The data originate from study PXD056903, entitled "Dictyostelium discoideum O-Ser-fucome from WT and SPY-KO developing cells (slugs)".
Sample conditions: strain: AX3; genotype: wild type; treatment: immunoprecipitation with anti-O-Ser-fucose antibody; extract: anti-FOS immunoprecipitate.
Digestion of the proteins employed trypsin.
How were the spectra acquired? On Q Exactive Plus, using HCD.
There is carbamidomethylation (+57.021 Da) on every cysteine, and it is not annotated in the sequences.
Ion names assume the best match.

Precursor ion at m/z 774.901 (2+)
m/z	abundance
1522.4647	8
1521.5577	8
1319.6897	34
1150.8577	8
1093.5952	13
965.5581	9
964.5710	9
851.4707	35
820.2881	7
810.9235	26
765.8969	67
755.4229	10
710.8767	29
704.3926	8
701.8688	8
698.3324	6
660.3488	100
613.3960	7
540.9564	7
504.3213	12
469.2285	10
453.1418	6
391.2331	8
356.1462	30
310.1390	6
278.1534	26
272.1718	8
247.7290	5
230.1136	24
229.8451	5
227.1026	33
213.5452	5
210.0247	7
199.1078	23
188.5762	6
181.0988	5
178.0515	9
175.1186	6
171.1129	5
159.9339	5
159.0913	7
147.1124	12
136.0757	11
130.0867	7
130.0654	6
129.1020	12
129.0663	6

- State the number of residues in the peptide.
  14 residues in total.

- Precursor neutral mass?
  Mass (neutral) 1547.787 Da, computed as (m/z − 1.00728) × 2.

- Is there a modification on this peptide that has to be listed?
  The answer is no.

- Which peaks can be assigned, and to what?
  129.0663 is b2, 129.1020 is y1-H2O, 130.0867 is y1-NH3, 147.1124 is y1, 171.1129 is internal-TP-CO, 181.0988 is internal-TP-H2O, 199.1078 is internal-TP, 227.1026 is internal-PE, 230.1136 is b3, 278.1534 is y2, 356.1462 is internal-PEE, 391.2331 is y3, 469.2285 is internal-PEEI, 504.3213 is y4, 660.3488 is y11^2, 698.3324 is b7, 701.8688 is y12-H2O^2, 704.3926 is y6, 710.8767 is y12^2, 765.8969 is precursor-H2O^2, 851.4707 is y7, 1093.5952 is y9, 1319.6897 is y11

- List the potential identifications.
  GATPEEIFAELLMK 99%

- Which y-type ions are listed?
  y1, y2, y3, y4, y6, y7, y9, y11 and y12.

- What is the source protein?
  Pyruvate dehydrogenase E1 component subunit alpha, mitochondrial (pdhA, Q54C70), residues 119 to 132.